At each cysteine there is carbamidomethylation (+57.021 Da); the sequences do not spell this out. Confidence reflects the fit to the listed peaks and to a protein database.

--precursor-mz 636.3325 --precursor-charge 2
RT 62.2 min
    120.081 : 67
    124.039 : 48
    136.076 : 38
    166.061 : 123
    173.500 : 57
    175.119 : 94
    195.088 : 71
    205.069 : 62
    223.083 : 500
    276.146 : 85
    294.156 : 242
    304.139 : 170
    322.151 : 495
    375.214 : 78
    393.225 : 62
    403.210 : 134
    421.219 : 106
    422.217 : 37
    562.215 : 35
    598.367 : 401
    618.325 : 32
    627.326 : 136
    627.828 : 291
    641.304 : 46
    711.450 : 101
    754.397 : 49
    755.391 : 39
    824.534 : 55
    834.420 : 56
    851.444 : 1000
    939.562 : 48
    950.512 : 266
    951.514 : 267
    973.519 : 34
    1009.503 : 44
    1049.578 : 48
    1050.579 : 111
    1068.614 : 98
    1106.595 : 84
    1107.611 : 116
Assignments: y7 at 851.444, b2 at 223.083, b3 at 322.151, y8 isotope at 951.514, y8 at 950.512, a3 at 294.156, b3-H2O at 304.139, precursor-H2O++ at 627.326, b4-H2O at 403.210, b1 at 166.061, b4 at 421.219, y1 at 175.119, y10 at 1106.595, a2 at 195.088, a4 at 393.225, b2-H2O at 205.069, y7-NH3 at 834.420, y6 at 754.397, y9 at 1049.578, y5 at 641.304, immonium Y at 136.076
Likeliest peptide: [Formyl]-HGVVPLATYMR (highly likely)
Modified residues: formylation on the N-terminus
Formula: C57H90N16O15S
Bonds covered: 7 of 10
From protein: Large ribosomal subunit protein eL21 (Rpl21, O09167)
Residues: 22-32
Organism: Mus musculus
Neutral mass: 1270.650 Da
Residues whose order the peaks leave open: A7-M10

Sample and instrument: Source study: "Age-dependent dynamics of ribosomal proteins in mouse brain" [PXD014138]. This sample is of Mus musculus origin. Digestion protease: trypsin. Measured on Orbitrap Fusion.